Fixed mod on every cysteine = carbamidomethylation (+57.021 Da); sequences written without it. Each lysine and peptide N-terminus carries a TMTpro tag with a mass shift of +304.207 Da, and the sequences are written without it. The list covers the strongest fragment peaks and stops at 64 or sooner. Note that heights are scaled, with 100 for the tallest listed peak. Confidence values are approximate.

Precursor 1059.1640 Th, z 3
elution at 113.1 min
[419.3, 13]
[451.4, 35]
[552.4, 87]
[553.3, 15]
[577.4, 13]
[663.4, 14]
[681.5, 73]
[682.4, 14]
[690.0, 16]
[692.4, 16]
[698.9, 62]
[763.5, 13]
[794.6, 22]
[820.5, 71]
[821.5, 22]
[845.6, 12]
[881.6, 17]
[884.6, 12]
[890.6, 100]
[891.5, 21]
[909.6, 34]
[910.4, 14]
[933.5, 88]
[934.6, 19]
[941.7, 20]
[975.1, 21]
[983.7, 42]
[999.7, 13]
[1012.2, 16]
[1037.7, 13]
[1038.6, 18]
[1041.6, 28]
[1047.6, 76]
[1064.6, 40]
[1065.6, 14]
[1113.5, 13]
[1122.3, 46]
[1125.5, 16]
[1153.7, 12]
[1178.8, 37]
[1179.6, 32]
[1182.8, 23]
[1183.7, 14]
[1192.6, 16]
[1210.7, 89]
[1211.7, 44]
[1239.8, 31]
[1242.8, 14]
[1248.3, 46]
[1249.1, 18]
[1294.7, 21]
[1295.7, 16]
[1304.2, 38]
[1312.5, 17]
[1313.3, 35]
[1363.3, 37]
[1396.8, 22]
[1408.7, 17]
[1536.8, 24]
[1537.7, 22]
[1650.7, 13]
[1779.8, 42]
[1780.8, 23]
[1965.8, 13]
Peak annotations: 451.4 = y(1) +K | 552.4 = y(2) +T | 681.5 = y(3) +E | 794.6 = y(4) +L | 909.6 = y(5) +D | 1038.6 = y(6) +E | 1153.7 = y(7) +D | 1210.7 = y(8) +G | 1396.8 = y(9) +W | 698.9 = y(9)(2+) | 763.5 = y(10)(2+) +E | 884.6 = y(12)(2+) +QN | 941.7 = y(13)(2+) +N | 1122.3 = y(16)(2+) +MDD | 1178.8 = y(17)(2+) +L | 1242.8 = y(19)(2+) +GA | 419.3 = b(1) +N | 577.4 = b(3) +AS | 692.4 = b(4) +D | 933.5 = b(7) +GAL | 1064.6 = b(8) +M | 1294.7 = b(10) +DD | 1408.7 = b(11) +N | 1536.8 = b(12) +Q | 1650.7 = b(13) +N | 1779.8 = b(14) +E | 890.6 = b(14)(2+) | 1965.8 = b(15) +W | 983.7 = b(15)(2+) | 1012.2 = b(16)(2+) +G | 1248.3 = b(20)(2+) | 1312.5 = b(21)(2+) +E | 1363.3 = b(22)(2+) +T | 663.4 = y(3)-18 | 1192.6 = y(8)-18 | 881.6 = b(14)-18(2+) | 820.5 = b(6) or y(11)(2+) | 1047.6 = y(15)-18(2+) or b(8)-17 | 553.3 = y(2) M+1 | 682.4 = y(3) M+1 | 910.4 = y(5) M+1 | 934.6 = b(7) M+1 | 1065.6 = b(8) M+1 | 1211.7 = y(8) M+1 | 1295.7 = b(10) M+1 | 1537.7 = b(12) M+1 | 1780.8 = b(14) M+1
Top candidate: NASDGALMDDNQNEWGDEDLETK
Reliability: almost certain, 99%
Monoisotopic mass: 3174.4545 Da | Mass error: +4.9 ppm | Explained intensity: 81% | Protein: Neurogenic locus notch homolog protein 1 (NOTCH1, P46531) | Measured neutral mass: 3174.470 Da

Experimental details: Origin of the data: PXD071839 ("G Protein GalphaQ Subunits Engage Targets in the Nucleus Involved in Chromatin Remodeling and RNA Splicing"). This sample is of Homo sapiens origin. Protease: trypsin. Precursors were fragmented using CID; instrument: Orbitrap Fusion. Fragment tolerance: 0.5 m/z.